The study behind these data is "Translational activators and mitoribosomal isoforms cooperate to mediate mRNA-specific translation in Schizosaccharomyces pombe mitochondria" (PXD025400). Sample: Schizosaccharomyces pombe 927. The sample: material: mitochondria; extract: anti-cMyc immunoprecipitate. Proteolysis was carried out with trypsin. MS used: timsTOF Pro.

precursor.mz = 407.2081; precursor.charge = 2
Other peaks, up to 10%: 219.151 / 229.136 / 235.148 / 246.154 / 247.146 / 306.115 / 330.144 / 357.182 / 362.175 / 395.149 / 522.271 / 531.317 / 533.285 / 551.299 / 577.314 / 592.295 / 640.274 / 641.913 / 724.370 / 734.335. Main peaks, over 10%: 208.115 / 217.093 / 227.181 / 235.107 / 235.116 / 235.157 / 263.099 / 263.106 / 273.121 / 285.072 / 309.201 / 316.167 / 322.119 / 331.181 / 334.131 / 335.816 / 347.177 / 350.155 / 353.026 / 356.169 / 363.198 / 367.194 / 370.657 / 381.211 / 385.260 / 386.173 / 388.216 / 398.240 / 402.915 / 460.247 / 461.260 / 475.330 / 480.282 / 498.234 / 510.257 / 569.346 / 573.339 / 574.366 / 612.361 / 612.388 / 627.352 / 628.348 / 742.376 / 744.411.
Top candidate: ADFVFSK - high, 98%
Monoisotopic mass: 812.4069 Da
Error: -6.4 ppm
Bonds covered: 4 of 6
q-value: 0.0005
Measured neutral mass: 812.402 Da
Assignments: 381.211 -> y3+ | 480.282 -> y4+ | 627.352 -> y5+ | 742.376 -> y6+ | 363.198 -> y3-H2O+ | 724.370 -> y6-H2O+